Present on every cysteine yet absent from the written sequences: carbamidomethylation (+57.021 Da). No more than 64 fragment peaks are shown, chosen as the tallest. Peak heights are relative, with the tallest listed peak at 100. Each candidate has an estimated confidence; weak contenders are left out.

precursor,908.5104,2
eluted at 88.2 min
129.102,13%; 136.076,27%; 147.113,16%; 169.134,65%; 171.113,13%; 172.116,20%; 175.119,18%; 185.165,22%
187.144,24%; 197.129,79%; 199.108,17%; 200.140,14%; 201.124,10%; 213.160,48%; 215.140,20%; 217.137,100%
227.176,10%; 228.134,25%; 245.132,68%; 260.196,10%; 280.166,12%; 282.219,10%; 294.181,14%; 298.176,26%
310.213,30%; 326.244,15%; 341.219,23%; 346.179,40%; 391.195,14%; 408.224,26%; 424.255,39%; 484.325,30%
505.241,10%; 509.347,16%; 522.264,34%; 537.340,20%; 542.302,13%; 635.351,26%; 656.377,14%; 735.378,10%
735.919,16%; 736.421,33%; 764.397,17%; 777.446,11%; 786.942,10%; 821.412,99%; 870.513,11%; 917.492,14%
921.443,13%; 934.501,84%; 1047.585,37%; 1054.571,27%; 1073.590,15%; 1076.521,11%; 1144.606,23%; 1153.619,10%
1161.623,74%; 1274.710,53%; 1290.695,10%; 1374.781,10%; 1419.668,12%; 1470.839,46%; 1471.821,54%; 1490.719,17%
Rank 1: MLTPVINLLGEINNFK (confidence 99%)
PTMs: none; Error: +5.4 ppm; Intensity explained: 75%; Bond coverage: 13 of 15; Neutral mass: 1815.006 Da
Annotated peaks: y1-H2O (129.102); y1 (147.113); PV-CO internal (169.134); LG internal (171.113); VI-CO internal (185.165); LT-CO internal (187.144); PV internal (197.129); TP internal (199.108); IN-CO internal (200.140); VI internal (213.160); LT internal (215.140); a2 (217.137); LL internal (227.176); IN internal (228.134); b2 (245.132); TPV-H2O internal (280.166); y2 (294.181); TPV internal (298.176); PVI internal (310.213); INL internal (341.219); b3 (346.179); y3-NH3 (391.195); y3 (408.224); PVIN internal (424.255); y4-NH3 (505.241); y4 (522.264); PVINL internal (537.340); b5 (542.302); y5 (635.351); y13++ (735.919); y6 (764.397); y7 (821.412); y8 (934.501); y9 (1047.585); y10-NH3 (1144.606); y10 (1161.623); y11 (1274.710); y13 (1470.839)

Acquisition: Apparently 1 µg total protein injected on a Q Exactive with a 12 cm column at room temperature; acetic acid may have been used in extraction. The digesting enzyme was trypsin. Fragmentation type: HCD.